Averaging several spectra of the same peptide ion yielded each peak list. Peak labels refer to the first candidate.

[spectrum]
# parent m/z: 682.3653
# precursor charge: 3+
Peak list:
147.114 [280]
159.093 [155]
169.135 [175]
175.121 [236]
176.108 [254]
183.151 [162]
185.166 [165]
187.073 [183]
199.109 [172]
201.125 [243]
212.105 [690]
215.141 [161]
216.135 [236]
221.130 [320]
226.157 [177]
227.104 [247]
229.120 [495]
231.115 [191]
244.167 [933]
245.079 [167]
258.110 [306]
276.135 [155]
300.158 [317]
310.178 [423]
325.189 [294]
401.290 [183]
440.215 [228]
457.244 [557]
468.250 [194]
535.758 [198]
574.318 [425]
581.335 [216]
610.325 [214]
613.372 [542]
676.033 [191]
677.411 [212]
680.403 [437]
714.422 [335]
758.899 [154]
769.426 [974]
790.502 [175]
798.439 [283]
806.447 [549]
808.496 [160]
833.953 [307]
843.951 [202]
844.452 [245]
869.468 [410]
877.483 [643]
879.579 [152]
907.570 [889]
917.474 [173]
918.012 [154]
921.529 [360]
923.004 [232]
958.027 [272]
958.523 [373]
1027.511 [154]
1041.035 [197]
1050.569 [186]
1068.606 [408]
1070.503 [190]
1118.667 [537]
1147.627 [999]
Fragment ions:
175.121  y1
401.290  y3
613.372  y5
714.422  y6
877.483  y7
Candidate sequences:
1. K[Trimethyl]THNQGVFDVYTPDILR: 90%
Formula: C93H145N25O27 | Source protein: Formate acetyltransferase 1 (pflB, P09373) | Residues: 143-159

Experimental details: The sample analysed here came from Escherichia coli. Fragmentation: HCD.